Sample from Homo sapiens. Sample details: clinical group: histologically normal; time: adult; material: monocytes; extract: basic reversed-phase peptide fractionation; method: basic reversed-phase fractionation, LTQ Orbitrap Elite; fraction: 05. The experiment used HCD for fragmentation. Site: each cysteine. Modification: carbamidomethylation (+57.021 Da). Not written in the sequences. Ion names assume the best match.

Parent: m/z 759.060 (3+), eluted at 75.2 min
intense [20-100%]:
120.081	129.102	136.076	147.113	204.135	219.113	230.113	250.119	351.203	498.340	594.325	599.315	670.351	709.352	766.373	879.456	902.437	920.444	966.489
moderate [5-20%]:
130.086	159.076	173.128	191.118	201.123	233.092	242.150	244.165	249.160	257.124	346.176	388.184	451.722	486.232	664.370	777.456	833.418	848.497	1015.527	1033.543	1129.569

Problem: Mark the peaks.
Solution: 147.11: y1 +K, 204.14: y2 +G, 351.20: y3 +F, 594.33: y6 +GSV, 709.35: y7 +N(deam), 766.37: y8 +G, 879.46: y9 +I, 966.49: y10 +S, 159.08: b2 +TG, 230.11: b3 +A, 486.23: b6 +AGQ, 599.32: b7 +I, 670.35: b8 +A, 833.42: b9 +Y, 920.44: b10 +S, 129.10: y1-H2O, 130.09: y1-NH3, 346.18: y7-H2O²⁺, 902.44: b10-H2O, 1015.53: b11-H2O, 173.13: int(SL-CO), 201.12: int(SL), 242.15: int(QI), 257.12: int(AGQ), 120.08: imm F, 136.08: imm Y

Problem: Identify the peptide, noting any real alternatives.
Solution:
#1 TGAAGQIAYSLLYSIGN(deam)GSVFGK (99%)